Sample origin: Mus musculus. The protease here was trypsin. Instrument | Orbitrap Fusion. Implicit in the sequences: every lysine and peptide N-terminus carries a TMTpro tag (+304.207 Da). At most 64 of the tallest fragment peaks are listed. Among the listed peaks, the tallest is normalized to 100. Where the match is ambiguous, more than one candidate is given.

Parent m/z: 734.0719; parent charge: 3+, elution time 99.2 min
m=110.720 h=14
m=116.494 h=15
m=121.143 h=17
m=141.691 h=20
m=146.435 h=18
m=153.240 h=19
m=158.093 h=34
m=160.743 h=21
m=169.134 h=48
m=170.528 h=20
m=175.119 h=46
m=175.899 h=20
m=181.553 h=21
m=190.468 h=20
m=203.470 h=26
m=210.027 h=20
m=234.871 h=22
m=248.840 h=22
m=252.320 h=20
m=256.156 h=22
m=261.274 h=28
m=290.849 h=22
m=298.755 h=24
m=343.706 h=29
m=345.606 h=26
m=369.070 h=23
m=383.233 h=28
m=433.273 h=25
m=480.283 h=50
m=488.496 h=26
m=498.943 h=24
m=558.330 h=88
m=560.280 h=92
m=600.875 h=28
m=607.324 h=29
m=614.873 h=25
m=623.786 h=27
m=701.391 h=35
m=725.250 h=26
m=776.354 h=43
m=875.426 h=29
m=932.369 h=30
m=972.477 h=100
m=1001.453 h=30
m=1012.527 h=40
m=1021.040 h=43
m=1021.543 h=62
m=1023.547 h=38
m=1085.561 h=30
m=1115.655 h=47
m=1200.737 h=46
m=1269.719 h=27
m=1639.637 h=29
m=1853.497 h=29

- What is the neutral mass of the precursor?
  The m/z less the proton mass (1.00728), all multiplied by 3, is 2199.194 Da.

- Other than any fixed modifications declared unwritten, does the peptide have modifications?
  Negative.

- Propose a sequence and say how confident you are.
  1. QRELQVGIPVTDEAGQR (confidence 99%)

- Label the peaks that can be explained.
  {"y1-NH3": 158.093, "y1": 175.119, "b1": 433.273, "b5^2+": 480.283, "b7^2+": 558.330, "y5": 560.280, "b8^2+": 614.873, "b3-NH3": 701.391, "y7": 776.354, "y8": 875.426, "y9": 972.477, "y10": 1085.561, "b7": 1115.655}